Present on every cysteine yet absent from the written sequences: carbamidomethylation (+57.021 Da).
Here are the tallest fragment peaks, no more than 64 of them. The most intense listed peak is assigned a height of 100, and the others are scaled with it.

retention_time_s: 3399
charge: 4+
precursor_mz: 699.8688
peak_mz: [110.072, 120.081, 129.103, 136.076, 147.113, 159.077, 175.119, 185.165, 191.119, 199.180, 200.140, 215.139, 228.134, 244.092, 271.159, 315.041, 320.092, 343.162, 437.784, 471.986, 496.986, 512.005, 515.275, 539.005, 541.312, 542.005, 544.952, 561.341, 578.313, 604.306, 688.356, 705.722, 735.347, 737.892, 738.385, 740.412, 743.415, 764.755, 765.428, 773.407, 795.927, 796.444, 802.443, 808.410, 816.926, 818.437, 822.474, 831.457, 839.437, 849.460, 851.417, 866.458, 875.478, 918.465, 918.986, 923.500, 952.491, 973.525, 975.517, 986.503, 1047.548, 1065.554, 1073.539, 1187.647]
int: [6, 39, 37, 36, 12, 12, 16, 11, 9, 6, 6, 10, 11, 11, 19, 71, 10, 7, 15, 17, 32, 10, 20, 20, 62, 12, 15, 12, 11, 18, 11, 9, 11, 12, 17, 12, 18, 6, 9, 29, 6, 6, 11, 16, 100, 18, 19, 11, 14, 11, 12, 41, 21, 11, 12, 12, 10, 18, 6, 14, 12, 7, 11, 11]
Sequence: [Acetyl]-MMSIKAFTLVSAVERELLMGDKER
Confidence: 0.99
Precursor error: +2.8 ppm; Bond coverage: 12 of 23; From protein: Transforming growth factor-beta receptor-associated protein 1 (TGFBRAP1, Q8WUH2); Organism: Homo sapiens; Precursor neutral mass: 2795.446 Da
Peak identities:
ion	m/z
y14++	816.926
y15++	866.458
imm. F	120.081
y13++	773.407
y17++	973.525
y5	604.306
y1	175.119
y14-NH3++	808.410
y14+++	544.952
b9-H2O	1047.548
b7	851.417
y12++	737.892
y9-NH3	1073.539
y6	735.347
y21+++	802.443
y11++	688.356
y22+++	831.457
b9	1065.554
y20+++	764.755

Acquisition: This one is from Homo sapiens. Enzyme used for proteolysis: trypsin. These are HCD spectra.